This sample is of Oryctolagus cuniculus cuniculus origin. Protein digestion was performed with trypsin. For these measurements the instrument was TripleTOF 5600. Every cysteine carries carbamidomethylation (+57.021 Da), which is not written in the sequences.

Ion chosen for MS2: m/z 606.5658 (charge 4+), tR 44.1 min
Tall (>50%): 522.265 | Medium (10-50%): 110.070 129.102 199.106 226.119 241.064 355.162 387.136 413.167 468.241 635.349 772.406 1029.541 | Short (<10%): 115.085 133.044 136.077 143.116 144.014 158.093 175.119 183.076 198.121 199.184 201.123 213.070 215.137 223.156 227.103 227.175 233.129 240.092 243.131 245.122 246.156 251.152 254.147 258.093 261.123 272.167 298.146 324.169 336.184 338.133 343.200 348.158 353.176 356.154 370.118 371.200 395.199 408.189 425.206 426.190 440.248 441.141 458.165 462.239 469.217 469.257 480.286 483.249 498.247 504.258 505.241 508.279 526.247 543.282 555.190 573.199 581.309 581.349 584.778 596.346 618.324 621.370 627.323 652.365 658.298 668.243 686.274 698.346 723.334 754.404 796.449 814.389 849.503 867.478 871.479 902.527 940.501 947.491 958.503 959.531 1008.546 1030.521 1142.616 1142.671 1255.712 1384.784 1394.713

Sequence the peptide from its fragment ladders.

For the precursor at m/z 606.5658 in charge state 4+, the neutral mass is 2422.234 Da.

The y series goes from the C-terminus, and its starting value is water plus a proton (19.018):
y1 175.119: +156.101 = R
y3 425.206: +250.087 = possibly S + Y (order not shown)
y4 522.265: +97.059 = P
y5 635.349: +113.084 = L/I
y6 772.406: +137.057 = H
y7 871.479: +99.073 = V
y8 958.503: +87.024 = S
y9 1029.541: +71.038 = A
y10 1142.616: +113.075 = L/I
y11 1255.712: +113.096 = L/I
Difference between MH+ and the last y ion: 1167.53 = a gap, not read here

Start at 1.007 (a proton) and follow the b series from the N-terminus:
b2 258.093: +257.086 = possibly C(+57.02) + P, or E + Q (order not shown)
b3 387.136: +129.043 = E
b4 458.165: +71.029 = A
b5 573.199: +115.034 = D
b6 686.274: +113.075 = L/I

The complement of y 1255.712 lies 482.26 from b 686.274: a gap, not read here

Partial sequence: [257.086 Da]EADL[482.26 Da]LLASVHLP[250.087 Da]R. L stands for leucine or isoleucine, which have the same mass.

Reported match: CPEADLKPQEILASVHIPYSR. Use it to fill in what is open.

- C[Carbamidomethyl]P: calculated 257.083, observed 257.086
- KPQE: calculated 482.249, observed 482.26
- YS: calculated 250.095, observed 250.087
Total: 2422.231 Da calculated, 2422.234 Da from the precursor.

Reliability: 0.99
Assignments:
110.07	H immonium
133.04	a1
136.08	Y immonium
158.09	y1-NH3
175.12	y1
199.11	int PE-CO
223.16	int HI-CO
226.12	int PQ
227.10	int PE
227.18	int IL
233.13	int PY-CO
245.12	y2-NH3
251.15	int HI
258.09	b2
261.12	int PY
355.16	int PQE
387.14	b3
408.19	y3-NH3
413.17	int PEAD
425.21	y3
458.17	b4
468.24	int PQEI
504.26	y4-H2O
505.24	y4-NH3
522.27	y4
526.25	int PEADL
555.19	b5-H2O
573.20	b5
584.78	b10²⁺
618.32	y5-NH3
635.35	y5
652.37	int PQEILA
686.27	b6
754.40	y6-H2O
772.41	y6
796.45	y14-H2O²⁺
814.39	b7
871.48	y7
940.50	y8-H2O
958.50	y8
1029.54	y9
1142.62	y10
1255.71	y11
1384.78	y12
1394.71	b12